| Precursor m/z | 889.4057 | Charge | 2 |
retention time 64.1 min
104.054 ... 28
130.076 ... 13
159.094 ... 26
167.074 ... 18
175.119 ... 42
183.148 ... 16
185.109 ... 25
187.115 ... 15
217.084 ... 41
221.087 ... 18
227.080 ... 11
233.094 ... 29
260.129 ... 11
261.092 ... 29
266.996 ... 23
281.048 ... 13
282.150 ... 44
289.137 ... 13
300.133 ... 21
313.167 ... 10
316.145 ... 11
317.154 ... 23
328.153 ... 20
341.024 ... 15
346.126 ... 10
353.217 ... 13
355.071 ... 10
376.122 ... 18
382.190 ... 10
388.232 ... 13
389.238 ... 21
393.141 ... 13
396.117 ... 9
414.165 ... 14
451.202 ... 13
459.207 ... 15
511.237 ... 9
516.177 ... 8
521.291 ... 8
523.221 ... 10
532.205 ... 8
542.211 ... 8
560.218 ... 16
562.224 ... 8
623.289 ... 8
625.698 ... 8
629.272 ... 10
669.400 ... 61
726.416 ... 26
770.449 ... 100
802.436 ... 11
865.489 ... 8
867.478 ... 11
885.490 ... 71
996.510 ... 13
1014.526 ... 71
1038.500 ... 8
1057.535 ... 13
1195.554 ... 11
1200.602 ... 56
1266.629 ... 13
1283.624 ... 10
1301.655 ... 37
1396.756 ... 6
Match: MEDTTWEDTPIAAAAR (99%)
Intensity explained: 53%; Backbone bonds with an ion: 10 of 15; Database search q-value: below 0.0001; Measured neutral mass: 1776.797 Da
Fragment ions:
| m/z | ion |
|---|---|
| 175.12 | y1 |
| 388.23 | y4 |
| 669.40 | y7 |
| 770.45 | y8 |
| 885.49 | y9 |
| 1014.53 | y10 |
| 1200.60 | y11 |
| 1301.66 | y12 |
| 261.09 | b2 |
| 376.12 | b3 |
| 867.48 | y9-H2O |
| 996.51 | y10-H2O |
| 1283.62 | y12-H2O |
| 233.09 | a2 |
| 217.08 | internal-DT |
| 346.13 | internal-EDT |
| 353.22 | internal-PIAA |
| 532.21 | internal-TWED |
| 104.05 | imm M |
| 159.09 | imm W |

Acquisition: The sample was sourced from Corynebacterium glutamicum ATCC 13032. Sample details: strain: ATCC 13032; genotype: wild type; material: cells; medium: glucose minimal medium; time: late exponential phase; treatment: regular iron; dose: 36 µM iron. Digested with trypsin. The mass spectrometer was TripleTOF 6600.